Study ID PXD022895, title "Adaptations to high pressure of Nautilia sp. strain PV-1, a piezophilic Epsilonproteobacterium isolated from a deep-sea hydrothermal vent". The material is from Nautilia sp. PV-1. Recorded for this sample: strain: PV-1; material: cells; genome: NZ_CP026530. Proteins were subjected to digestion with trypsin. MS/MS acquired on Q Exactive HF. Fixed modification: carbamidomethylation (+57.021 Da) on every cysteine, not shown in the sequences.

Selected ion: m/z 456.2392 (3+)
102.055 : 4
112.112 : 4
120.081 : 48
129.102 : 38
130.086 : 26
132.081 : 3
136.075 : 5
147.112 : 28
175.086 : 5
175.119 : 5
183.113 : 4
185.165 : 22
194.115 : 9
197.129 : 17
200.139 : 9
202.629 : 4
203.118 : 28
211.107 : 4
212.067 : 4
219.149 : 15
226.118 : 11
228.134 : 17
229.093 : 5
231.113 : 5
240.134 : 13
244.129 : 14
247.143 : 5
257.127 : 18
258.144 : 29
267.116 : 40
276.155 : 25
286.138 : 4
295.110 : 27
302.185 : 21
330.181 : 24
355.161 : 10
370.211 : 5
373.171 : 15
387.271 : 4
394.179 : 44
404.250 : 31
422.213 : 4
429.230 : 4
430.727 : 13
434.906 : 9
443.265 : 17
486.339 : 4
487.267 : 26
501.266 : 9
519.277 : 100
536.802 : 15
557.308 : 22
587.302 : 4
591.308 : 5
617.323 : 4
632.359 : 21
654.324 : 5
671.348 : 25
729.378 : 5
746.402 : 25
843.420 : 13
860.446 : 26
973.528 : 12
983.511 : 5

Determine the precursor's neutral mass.
1365.696 Da, which is the difference m/z − 1.00728 multiplied by 3.

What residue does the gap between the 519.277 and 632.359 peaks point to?
Gap: 113.082 | Match: leucine or isoleucine (L/I) | Residue mass: 113.084

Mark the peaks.
147.112 (y1 +K); 276.155 (y2 +E); 404.250 (y3 +K); 202.629 (y3 2+); 519.277 (y4 +D); 632.359 (y5 +I); 746.402 (y6 +N); 860.446 (y7 +N); 430.727 (y7 2+); 973.528 (y8 +L); 487.267 (y8 2+); 536.802 (y9 2+ +V); 295.110 (b2 +M[Oxidation]F); 394.179 (b3 +V); 129.102 (y1-H2O); 130.086 (y1-NH3); 258.144 (y2-H2O); 194.115 (y3-NH3 2+); 501.266 (y4-H2O); 729.378 (y6-NH3); 843.420 (y7-NH3); 422.213 (y7-NH3 2+); 231.113 (b2-CH4SO); 330.181 (b3-CH4SO); 443.265 (b4-CH4SO); 557.308 (b5-CH4SO); 671.348 (b6-CH4SO); 267.116 (a2); 434.906 (p-CH4SO 3+); 200.139 (int LN-CO); 219.149 (int FV-CO); 228.134 (int LN); 229.093 (int NN); 244.129 (int DK); 247.143 (int FV); 355.161 (int DKE-H2O); 373.171 (int DKE); 102.055 (immonium E); 120.081 (immonium F)

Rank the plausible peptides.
{"M[Oxidation]FVLNNIDKEK": "secure"}

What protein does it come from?
Acid-resistance membrane protein (NAMH_0222, B9L7N9, Nautilia profundicola), residues 1 to 11.

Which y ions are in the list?
y1, y2, y3, y4, y5, y6, y7, y8 and y9.

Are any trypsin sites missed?
Count: 1. Location: after K9.